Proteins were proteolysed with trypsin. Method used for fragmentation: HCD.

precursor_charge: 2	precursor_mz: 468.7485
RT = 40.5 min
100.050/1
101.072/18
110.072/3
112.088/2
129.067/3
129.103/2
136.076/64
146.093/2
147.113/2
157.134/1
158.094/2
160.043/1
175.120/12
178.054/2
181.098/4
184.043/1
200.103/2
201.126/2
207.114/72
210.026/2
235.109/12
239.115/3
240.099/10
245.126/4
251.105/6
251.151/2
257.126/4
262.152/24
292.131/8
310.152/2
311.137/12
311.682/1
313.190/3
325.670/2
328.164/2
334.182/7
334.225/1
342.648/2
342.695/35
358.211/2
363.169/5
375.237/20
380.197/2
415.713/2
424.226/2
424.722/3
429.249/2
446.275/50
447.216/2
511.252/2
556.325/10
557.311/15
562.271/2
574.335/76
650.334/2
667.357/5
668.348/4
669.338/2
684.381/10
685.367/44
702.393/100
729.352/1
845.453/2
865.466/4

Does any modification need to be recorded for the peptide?
None.

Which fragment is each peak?
175.120: y1 | 262.152: y2 | 375.237: y3 | 446.275: y4 | 574.335: y5 | 702.393: y6 | 865.466: y7 | 235.109: b2 | 363.169: b3 | 562.271: b5 | 158.094: y1-NH3 | 245.126: y2-NH3 | 358.211: y3-NH3 | 429.249: y4-NH3 | 556.325: y5-H2O | 557.311: y5-NH3 | 684.381: y6-H2O | 685.367: y6-NH3 | 342.695: y6-H2O²⁺ | 424.226: y7-H2O²⁺ | 424.722: y7-NH3²⁺ | 207.114: a2 | 200.103: int. QA | 201.126: int. LS | 257.126: int. QQ | 292.131: int. YQ | 313.190: int. QAL | 328.164: int. QQA | 101.072: imm Q | 112.088: imm R-NH3 | 136.076: imm Y

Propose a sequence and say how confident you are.
AYQQALSR, probability 0.99